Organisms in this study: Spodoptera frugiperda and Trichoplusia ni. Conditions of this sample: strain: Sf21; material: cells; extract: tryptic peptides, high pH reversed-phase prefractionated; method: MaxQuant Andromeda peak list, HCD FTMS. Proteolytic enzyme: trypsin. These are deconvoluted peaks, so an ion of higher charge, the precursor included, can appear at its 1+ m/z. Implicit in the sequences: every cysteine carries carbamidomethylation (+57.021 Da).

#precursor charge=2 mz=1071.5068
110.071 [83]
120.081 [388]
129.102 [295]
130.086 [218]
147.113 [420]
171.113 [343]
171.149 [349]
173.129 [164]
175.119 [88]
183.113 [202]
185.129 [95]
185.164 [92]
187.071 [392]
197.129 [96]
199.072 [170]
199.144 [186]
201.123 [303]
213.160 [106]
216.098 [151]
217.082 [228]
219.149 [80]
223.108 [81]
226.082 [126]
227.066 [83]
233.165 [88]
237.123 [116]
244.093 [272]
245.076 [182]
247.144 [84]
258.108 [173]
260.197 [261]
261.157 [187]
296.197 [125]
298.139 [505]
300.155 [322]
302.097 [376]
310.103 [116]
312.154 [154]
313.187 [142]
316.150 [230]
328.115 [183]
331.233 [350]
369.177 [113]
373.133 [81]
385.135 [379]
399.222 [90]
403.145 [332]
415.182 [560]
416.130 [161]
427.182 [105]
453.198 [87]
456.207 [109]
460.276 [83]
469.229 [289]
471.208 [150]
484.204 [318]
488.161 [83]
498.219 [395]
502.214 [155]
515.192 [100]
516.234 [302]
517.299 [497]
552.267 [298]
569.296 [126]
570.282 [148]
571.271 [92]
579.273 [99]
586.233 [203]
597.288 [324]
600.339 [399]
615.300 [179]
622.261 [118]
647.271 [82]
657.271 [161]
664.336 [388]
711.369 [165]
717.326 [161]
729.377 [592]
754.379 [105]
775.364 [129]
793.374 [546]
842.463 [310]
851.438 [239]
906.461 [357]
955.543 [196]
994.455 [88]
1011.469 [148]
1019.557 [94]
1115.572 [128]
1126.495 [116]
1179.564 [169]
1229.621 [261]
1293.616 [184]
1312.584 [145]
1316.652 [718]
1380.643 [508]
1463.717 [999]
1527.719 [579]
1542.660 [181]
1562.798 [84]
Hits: {"LGEDTVFSNCLIEM(+15.99)GEALK": 0.99}
Formula: C91H148N22O33S2 | Monoisotopic mass: 2141.0021 Da | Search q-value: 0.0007 | Observed mass: 2140.999 Da
Fragment annotation: 1463.717 y13-CH4SO | 1316.652 y12-CH4SO | 729.377 y7-CH4SO | 1527.719 y13 | 415.182 b4 | 793.374 y7 | 1380.643 y12 | 298.139 internal DTV-H2O | 517.299 y5 | 147.113 y1 | 600.339 y6-CH4SO | 498.219 b5-H2O | 120.081 F immonium | 664.336 y6 | 302.097 internal GED | 906.461 y8 | 331.233 y3 | 171.113 b2 | 403.145 internal GEDT | 597.288 b6-H2O | 300.155 b3 | 842.463 y8-CH4SO | 516.234 b5 | 129.102 y1-H2O | 1229.621 y11-CH4SO | 260.197 y2 | 316.150 internal DTV | 130.086 y1-NH3 | 955.543 y9-CH4SO | 1293.616 y11 | 615.300 b6 | 258.108 internal GEA | 1179.564 y10 | 775.364 y7-H2O | 1115.572 y10-CH4SO | 1562.798 y14-CH4SO | 460.276 y4